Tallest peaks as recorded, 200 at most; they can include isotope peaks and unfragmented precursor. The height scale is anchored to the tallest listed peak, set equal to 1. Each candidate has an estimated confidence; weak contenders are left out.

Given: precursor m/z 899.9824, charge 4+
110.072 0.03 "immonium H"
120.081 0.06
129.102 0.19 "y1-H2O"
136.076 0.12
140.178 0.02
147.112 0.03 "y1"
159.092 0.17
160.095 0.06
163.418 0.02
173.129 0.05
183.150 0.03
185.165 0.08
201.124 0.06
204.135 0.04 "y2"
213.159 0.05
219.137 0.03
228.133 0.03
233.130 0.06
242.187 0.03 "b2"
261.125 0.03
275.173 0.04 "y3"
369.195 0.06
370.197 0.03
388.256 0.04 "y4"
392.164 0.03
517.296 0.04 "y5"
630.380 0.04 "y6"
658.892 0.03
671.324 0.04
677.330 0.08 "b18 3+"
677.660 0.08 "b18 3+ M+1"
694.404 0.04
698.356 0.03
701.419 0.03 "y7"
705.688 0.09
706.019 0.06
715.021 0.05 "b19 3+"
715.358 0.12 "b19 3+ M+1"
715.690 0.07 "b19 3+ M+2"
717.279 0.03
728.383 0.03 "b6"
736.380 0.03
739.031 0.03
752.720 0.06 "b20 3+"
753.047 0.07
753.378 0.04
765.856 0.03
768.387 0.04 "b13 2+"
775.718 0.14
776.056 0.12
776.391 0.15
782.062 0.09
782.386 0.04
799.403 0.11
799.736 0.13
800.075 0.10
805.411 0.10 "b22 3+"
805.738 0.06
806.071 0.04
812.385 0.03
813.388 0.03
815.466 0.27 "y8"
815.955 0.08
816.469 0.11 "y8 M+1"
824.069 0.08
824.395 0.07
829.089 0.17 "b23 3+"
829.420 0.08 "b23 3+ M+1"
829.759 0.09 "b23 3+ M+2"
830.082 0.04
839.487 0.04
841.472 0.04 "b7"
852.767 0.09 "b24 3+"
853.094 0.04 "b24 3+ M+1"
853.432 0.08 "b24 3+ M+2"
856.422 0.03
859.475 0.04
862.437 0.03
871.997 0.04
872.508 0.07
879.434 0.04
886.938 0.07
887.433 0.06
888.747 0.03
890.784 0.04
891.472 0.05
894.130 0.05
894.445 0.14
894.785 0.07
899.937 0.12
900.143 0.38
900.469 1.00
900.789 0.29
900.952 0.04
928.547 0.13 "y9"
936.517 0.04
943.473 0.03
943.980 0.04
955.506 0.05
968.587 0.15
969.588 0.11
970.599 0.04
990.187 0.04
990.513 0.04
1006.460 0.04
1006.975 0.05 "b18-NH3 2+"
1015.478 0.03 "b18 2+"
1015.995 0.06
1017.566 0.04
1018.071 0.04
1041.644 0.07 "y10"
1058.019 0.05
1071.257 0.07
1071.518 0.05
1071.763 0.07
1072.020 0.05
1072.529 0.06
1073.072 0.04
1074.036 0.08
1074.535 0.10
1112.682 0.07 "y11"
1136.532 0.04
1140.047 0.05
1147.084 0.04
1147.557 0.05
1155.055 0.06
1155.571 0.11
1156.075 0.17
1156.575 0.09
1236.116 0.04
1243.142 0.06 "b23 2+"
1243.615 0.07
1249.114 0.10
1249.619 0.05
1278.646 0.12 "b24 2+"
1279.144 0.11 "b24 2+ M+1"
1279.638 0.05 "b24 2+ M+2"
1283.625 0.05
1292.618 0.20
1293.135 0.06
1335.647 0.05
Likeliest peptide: LKEELDIPVMHDDQHGTAIISAAALLNALEIAGK [0.99]
Molecular formula: C158H262N42O51S | Monoisotopic mass: 3595.8920 Da | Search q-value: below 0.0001 | Source protein: Malic protein NAD-binding protein (Celly_1875, F0RCK1) | Position in protein: 151-184

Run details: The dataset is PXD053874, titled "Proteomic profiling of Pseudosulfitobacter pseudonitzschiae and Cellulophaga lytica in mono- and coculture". The study covers Cellulophaga lytica and Pseudosulfitobacter pseudonitzschiae. The protease used was trypsin. These are HCD spectra acquired on Orbitrap Exploris 480.